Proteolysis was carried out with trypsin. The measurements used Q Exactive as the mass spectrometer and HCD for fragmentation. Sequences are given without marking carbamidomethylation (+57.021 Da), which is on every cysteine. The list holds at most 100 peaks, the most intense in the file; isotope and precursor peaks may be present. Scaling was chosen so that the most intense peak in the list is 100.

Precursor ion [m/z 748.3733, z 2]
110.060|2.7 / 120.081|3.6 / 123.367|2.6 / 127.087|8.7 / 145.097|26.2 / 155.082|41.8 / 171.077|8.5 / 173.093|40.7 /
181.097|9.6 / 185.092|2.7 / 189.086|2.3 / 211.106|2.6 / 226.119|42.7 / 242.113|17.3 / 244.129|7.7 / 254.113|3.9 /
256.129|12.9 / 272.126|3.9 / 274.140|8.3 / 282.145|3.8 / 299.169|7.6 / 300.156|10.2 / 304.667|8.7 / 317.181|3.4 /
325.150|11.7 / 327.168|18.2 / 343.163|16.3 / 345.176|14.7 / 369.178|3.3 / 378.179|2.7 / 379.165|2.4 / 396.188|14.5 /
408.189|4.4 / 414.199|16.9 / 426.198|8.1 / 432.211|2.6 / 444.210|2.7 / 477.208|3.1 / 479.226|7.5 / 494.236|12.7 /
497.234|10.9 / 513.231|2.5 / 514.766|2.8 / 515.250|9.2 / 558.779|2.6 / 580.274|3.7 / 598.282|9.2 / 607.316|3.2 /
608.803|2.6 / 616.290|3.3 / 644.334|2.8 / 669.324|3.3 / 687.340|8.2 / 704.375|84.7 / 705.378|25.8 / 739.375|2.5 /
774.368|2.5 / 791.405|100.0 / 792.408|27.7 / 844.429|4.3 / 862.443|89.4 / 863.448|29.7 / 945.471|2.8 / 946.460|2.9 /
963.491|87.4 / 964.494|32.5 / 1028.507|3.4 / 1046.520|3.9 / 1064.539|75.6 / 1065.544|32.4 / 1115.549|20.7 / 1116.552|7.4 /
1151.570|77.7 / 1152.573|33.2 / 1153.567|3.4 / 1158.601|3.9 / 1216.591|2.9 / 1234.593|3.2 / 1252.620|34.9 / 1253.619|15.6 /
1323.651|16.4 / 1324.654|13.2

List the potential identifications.
ATATSTTASPLRDGF, near certain

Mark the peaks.
120.081,immonium F
145.097,a2
155.082,b2-H2O
171.077,internal-TS-H2O
173.093,b2
185.092,internal-SP
189.086,internal-TS
226.119,b3-H2O
244.129,b3
256.129,internal-ASP
274.140,internal-TAT
317.181,a4
327.168,b4-H2O
345.176,b4
414.199,b5-H2O
432.211,b5
477.208,y4-NH3
494.236,y4
515.250,b6-H2O
607.316,y5
616.290,b7-H2O
687.340,b8-H2O
704.375,y6
705.378,y6 iso1
739.375,prec-H2O^2
774.368,b9-H2O
791.405,y7
792.408,y7 iso1
844.429,y8-H2O
862.443,y8
863.448,y8 iso1
945.471,y9-H2O
946.460,y9-NH3
963.491,y9
964.494,y9 iso1
1046.520,y10-H2O
1064.539,y10
1065.544,y10 iso1
1151.570,y11
1152.573,y11 iso1
1153.567,y11 iso2
1158.601,b12
1234.593,y12-H2O
1252.620,y12
1253.619,y12 iso1
1323.651,y13
1324.654,y13 iso1